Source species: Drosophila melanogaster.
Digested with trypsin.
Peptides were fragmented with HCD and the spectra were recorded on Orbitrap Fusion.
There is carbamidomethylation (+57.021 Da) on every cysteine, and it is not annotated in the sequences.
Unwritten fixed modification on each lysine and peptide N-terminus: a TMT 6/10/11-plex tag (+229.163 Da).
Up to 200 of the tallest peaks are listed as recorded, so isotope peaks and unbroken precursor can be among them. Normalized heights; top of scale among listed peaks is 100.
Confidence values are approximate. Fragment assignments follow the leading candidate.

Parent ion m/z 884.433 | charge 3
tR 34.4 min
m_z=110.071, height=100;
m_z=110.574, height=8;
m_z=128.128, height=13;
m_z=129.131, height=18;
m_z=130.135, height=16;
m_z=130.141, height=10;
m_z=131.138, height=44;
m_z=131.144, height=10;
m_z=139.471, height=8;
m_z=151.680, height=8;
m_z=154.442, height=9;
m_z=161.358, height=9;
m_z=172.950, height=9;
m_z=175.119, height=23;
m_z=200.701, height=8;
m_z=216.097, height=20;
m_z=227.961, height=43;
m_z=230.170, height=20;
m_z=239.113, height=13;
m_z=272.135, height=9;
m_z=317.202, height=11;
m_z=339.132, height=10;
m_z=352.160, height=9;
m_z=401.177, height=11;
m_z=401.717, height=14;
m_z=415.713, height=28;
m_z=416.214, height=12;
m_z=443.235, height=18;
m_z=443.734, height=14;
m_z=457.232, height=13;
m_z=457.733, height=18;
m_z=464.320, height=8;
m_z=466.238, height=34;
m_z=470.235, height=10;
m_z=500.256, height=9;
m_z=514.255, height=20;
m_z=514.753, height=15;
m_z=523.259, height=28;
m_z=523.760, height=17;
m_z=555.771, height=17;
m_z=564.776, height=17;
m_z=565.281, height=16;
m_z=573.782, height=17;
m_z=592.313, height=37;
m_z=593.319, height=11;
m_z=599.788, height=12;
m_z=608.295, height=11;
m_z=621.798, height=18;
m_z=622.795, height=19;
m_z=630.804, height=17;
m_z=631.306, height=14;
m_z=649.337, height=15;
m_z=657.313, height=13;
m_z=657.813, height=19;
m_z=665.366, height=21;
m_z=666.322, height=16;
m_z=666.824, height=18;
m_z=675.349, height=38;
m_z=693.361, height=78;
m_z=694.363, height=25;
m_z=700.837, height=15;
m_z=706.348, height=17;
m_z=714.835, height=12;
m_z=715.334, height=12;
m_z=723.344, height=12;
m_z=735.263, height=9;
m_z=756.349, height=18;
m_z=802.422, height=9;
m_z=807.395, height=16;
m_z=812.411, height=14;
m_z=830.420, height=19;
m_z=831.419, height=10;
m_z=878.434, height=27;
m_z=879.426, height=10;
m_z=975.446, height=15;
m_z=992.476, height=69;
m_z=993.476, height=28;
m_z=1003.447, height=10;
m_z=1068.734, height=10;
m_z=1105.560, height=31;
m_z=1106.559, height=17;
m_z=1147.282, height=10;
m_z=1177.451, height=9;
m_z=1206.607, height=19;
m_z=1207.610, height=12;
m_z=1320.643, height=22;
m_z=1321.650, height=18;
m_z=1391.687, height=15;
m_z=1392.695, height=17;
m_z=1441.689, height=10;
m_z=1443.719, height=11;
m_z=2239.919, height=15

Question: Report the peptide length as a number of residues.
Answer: 23 amino acid residues.

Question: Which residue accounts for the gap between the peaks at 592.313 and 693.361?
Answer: Difference 101.048, in line with threonine (T) (residue mass 101.048).

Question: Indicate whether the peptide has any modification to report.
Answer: No, none to report.

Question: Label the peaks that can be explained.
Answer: 175.119 (y1), 706.348 (y6), 807.395 (y7), 878.434 (y8), 992.476 (y9), 1105.560 (y10), 1206.607 (y11), 1320.643 (y12), 1391.687 (y13), 317.202 (b1), 592.313 (b4), 693.361 (b5), 830.420 (b6), 415.713 (b6(2+)), 466.238 (b7(2+)), 523.259 (b8(2+)), 573.782 (b9(2+)), 630.804 (b10(2+)), 666.322 (b11(2+)), 723.344 (b12(2+)), 272.135 (y2-NH3), 975.446 (y9-NH3), 675.349 (b5-H2O), 812.411 (b6-H2O), 457.232 (b7-H2O(2+)), 514.255 (b8-H2O(2+)), 564.776 (b9-H2O(2+)), 621.798 (b10-H2O(2+)), 657.313 (b11-H2O(2+)), 657.813 (b11-NH3(2+)), 714.835 (b12-NH3(2+)), 665.366 (a5), 802.422 (a6), 216.097 (internal TN), 239.113 (internal TH), 401.177 (internal NTNA), 110.071 (immonium H), 230.170 (cleaved tag), 128.128 (reporter ion), 129.131 (reporter ion), 130.135 (reporter ion), 130.141 (reporter ion), 131.138 (reporter ion), 131.144 (reporter ion), 416.214 (b6(2+) iso1), 514.753 (b8-H2O(2+) iso1), 523.760 (b8(2+) iso1), 565.281 (b9-H2O(2+) iso1), 593.319 (b4 iso1), 631.306 (b10(2+) iso1), 666.824 (b11(2+) iso1), 694.363 (b5 iso1), 715.334 (b12-NH3(2+) iso1), 831.419 (b6 iso1), 993.476 (y9 iso1), 1106.559 (y10 iso1), 1207.610 (y11 iso1), 1321.650 (y12 iso1), 1392.695 (y13 iso1)

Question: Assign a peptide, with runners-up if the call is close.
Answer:
1. SSTSTHTNTNANTINATTNTTNR (99%)

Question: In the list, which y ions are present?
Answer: y1, y6, y7, y8, y9, y10, y11, y12 and y13.